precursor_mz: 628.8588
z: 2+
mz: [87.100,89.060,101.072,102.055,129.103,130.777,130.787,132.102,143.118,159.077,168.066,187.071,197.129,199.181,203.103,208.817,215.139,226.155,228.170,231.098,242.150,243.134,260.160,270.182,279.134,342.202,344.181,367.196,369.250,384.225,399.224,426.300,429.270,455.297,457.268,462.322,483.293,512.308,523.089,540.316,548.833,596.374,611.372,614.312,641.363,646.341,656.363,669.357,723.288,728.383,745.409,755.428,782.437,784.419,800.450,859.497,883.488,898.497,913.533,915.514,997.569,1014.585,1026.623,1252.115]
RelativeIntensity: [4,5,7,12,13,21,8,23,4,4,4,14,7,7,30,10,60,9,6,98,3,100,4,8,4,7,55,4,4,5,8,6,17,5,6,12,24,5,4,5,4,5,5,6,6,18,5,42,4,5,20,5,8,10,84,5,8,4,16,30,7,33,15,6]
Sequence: LEVGIVKEEQL
Match probability: 0.99
Alternative assignments: none found
PTMs: none
Explained intensity: 36%
Bonds covered: 7 of 10
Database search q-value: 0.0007
Annotated peaks: 101.072 is immonium Q; 102.055 is immonium E; 132.102 is y1; 215.139 is a2; 242.150 is y2-H2O; 243.134 is b2; 260.160 is y2; 270.182 is int(VGI); 342.202 is b3; 369.250 is int(VGIV); 399.224 is b4; 512.308 is b5; 611.372 is b6; 646.341 is y5; 728.383 is y6-NH3; 745.409 is y6; 915.514 is y8; 1014.585 is y9

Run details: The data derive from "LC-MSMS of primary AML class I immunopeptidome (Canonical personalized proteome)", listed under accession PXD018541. Origin (species): Homo sapiens. Experimental condition: material: leukemic blasts; clinical group: acute myeloid leukemia; extract: MHC class I peptides. Note that the peptides were measured with no protease digestion. Which instrument? Q Exactive HF.